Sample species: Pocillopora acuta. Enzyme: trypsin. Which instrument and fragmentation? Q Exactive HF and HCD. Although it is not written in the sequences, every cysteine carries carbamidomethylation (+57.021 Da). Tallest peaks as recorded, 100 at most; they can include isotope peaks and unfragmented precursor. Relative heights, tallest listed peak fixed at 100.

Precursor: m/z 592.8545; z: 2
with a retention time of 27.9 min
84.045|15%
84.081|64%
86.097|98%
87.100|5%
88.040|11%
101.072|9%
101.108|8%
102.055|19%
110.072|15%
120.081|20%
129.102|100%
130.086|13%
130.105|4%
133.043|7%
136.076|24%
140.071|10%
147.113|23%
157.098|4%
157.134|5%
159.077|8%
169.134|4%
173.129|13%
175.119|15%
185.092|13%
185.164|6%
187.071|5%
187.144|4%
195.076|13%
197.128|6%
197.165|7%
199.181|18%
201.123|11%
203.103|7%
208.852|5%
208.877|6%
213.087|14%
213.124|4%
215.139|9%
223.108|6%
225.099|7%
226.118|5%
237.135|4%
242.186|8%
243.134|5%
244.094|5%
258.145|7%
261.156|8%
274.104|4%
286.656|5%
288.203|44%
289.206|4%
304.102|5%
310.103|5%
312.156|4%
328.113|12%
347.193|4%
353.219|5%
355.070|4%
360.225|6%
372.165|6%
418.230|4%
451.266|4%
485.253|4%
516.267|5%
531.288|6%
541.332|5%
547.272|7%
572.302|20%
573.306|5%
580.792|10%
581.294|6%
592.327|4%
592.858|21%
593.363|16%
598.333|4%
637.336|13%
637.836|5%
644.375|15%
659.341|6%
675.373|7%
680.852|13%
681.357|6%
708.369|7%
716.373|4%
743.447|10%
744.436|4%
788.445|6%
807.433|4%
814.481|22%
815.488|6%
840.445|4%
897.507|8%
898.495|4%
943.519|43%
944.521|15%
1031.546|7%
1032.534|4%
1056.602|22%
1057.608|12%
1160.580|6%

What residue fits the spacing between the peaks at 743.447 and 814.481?
The match is alanine (A): gap 71.034, residue mass 71.037.

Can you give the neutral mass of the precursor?
1183.694 Da. Working: subtract the proton mass 1.00728 from the m/z, then multiply by 2.

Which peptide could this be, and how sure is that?
KLEAVIQDLR - 99%

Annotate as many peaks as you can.
84.045	imm. E-H2O
84.081	imm. K-NH3
86.097	imm. L/I
87.100	imm. L/I isotope
88.040	imm. D
101.072	imm. Q
101.108	a1
102.055	imm. E
175.119	y1
242.186	b2
288.203	y2
289.206	y2 isotope
353.219	b3-H2O
531.288	y4
541.332	b5
644.375	y5
743.447	y6
814.481	y7
815.488	y7 isotope
897.507	b8
943.519	y8
944.521	y8 isotope
1056.602	y9
1057.608	y9 isotope
Probably co-isolated: ETDASLEDQLKEAAEK (3+, m/z 592.95): y1 147.113, y3 347.193, y4 418.230, y5 547.272, y10 1160.580